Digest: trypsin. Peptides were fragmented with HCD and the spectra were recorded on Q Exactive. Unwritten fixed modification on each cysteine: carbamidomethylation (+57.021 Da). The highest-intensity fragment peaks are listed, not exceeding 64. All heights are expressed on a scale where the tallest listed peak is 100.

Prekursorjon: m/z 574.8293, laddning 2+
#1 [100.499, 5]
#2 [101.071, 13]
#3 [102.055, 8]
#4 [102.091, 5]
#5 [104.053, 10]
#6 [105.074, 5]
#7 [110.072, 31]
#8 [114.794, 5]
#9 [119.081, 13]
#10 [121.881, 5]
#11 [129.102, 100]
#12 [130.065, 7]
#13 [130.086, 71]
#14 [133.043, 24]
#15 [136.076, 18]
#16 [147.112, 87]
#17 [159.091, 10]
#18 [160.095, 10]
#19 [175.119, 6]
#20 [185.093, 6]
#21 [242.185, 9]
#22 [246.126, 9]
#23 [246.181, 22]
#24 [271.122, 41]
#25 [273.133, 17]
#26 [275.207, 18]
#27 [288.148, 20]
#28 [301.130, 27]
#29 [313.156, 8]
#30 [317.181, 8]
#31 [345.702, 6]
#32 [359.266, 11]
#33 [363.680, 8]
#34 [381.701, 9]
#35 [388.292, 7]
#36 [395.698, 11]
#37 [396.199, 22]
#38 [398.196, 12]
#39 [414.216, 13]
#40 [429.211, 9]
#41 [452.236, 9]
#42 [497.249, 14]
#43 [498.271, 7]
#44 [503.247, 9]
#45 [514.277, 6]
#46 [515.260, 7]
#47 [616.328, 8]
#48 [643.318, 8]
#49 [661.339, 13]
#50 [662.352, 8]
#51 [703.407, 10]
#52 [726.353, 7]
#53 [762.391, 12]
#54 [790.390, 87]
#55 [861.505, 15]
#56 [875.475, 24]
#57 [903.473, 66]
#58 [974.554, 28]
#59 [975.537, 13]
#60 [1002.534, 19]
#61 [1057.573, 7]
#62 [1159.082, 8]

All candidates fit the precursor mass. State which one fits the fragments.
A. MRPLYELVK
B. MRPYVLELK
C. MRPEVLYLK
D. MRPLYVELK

The answer is A.

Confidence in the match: confident
Fragment ions: {"immonium E": 102.06, "immonium M": 104.05, "y1-H2O": 129.10, "y1-NH3": 130.09, "immonium Y": 136.08, "y1": 147.11, "y2": 246.18, "b2-NH3": 271.12, "b2": 288.15, "y5-H2O^2": 317.18, "y3": 359.27, "b6^2": 395.70, "b7^2": 452.24, "int(PLYE)": 503.25, "int(PLYEL)": 616.33, "a6": 762.39, "b6": 790.39, "y7": 861.51, "a7": 875.48, "b7": 903.47, "b8": 1002.53}
Probable second peptide in the scan: HYLTQTCIEWLKK (3+), giving y2 275.21, b2 301.13, y3 388.29, b3 414.22, b4 515.26, b5 643.32, y5 703.41